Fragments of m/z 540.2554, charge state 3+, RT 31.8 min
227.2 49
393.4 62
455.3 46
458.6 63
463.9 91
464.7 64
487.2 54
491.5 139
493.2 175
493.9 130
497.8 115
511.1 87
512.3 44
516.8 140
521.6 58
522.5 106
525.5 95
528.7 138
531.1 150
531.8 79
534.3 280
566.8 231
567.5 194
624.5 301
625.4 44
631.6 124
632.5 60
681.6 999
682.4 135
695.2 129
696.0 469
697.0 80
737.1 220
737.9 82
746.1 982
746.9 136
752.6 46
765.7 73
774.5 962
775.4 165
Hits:
1) AGENDFSIMYSTRK | 0.99
PTMs: none
Monoisotopic mass: 1617.7457 Da
Share of listed intensity explained: 60%
Backbone bonds with an ion: 7 of 13
Neutral mass: 1617.744 Da
Annotation: 681.6 y11++ | 746.1 y12++ | 774.5 y13++ | 624.5 y10++ | 534.3 precursor-H2O+++ | 566.8 y9++ | 737.1 b13++ or y12-H2O++ | 493.2 y8++ | 516.8 y13+++ | 497.8 y12+++ | 393.4 y6++ | 487.2 b5+

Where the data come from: The sample: run type: standard; material: synthetic tryptic peptide pool. Tandem mass spectra were obtained on Orbitrap Fusion ETD by means of CID fragmentation. Fragments were measured at unit resolution, so match them within 0.5 m/z. Sample: chemically synthesised peptides.